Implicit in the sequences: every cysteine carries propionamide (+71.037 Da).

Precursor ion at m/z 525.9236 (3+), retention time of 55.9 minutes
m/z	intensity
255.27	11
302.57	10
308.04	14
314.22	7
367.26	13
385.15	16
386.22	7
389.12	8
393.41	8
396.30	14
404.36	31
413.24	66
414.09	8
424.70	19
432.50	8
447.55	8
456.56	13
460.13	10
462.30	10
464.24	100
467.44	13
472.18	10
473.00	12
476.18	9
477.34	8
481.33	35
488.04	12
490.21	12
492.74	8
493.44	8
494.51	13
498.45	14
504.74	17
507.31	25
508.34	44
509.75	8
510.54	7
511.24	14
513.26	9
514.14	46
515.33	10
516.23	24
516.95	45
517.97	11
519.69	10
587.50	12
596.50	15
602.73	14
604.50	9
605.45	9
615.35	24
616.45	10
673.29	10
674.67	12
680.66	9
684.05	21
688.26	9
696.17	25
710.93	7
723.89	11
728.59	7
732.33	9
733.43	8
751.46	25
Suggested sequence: APHWTSAPLTEASAH
Confidence: very high
Molecular formula: C70H102N20O22 | Intensity explained: 28% | Cleavages seen: 8 of 14 | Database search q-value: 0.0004 | Source protein: Microtubule-associated protein 2 (MAP2, P11137) | Position in protein: 11-25 | Observed mass: 1574.749 Da | Residues whose order the peaks leave open: A1-T5, S6-A7, S13-A14
Fragment assignments: 314.22 y3, 385.15 y4, 514.14 y5, 615.35 y6, 728.59 y7, 413.24 y8++, 492.74 y10++, 751.46 b7, 424.70 b8++, 481.33 b9++, 596.50 b11++, 710.93 b14++, 515.33 y5 iso1, 616.45 y6 iso1

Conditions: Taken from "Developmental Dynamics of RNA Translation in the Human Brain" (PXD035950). The sample was sourced from Homo sapiens. Sample details: material: neurons. Peptides were produced with trypsin as the protease. Instrument = LTQ Orbitrap Velos; fragmentation = CID. Fragment tolerance: 0.5 m/z.